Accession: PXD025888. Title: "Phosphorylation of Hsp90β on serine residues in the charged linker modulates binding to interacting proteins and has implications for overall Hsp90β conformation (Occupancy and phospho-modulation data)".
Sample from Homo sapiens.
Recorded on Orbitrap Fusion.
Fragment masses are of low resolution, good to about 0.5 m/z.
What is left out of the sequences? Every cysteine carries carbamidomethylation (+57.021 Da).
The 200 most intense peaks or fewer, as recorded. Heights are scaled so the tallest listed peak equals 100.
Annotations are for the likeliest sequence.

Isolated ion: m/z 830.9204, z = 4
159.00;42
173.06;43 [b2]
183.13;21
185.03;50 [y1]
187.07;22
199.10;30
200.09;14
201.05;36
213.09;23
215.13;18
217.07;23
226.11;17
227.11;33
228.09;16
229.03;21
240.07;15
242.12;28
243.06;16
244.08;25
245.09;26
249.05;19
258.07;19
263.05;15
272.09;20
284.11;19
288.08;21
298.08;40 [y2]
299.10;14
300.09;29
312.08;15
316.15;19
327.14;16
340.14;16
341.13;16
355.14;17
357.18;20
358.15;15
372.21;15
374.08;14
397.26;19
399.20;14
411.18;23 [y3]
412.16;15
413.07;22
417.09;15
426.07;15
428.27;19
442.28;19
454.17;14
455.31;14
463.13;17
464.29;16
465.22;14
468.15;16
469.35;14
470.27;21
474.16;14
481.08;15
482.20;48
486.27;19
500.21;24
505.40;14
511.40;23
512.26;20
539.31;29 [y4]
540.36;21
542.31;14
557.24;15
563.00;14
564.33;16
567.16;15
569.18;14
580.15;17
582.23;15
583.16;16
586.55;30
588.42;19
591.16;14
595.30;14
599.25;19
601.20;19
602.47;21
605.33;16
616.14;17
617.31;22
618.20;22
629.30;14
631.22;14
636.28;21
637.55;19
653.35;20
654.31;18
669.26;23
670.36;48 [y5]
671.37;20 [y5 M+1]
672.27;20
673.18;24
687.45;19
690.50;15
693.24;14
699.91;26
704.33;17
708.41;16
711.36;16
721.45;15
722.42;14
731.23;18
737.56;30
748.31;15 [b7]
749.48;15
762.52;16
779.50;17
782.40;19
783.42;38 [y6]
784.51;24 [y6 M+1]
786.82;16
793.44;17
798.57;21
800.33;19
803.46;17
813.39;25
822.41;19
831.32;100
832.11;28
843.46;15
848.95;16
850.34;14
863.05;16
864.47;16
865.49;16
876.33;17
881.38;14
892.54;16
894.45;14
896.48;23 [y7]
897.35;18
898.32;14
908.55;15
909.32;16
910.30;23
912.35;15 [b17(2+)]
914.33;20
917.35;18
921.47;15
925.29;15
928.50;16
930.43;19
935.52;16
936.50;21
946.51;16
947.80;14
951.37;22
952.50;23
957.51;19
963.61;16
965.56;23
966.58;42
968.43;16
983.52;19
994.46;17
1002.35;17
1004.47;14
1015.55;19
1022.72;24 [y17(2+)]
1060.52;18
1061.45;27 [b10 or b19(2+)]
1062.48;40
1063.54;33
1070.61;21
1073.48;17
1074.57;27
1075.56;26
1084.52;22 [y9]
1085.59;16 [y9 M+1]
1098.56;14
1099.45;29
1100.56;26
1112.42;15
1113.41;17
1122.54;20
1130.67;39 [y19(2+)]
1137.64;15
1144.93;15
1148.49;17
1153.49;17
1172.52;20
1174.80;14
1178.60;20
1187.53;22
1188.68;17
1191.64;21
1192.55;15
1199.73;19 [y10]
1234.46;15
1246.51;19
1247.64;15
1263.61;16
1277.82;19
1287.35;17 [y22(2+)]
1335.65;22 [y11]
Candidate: TAFDEAIAELDTLSEESYK(+8.01)DSTLIMQLLR(+10.01) 99%
PTMs: a heavy SILAC label on K19 and a heavy SILAC label on R29 | Formula: C132[13C]12H232N28[15N]6O52S | Calculated mass: 3319.6500 Da | Bonds covered: 15 of 28 | Source protein: 14-3-3 protein zeta/delta (YWHAZ, P63104) | Organism: Homo sapiens | Precursor neutral mass: 3319.652 Da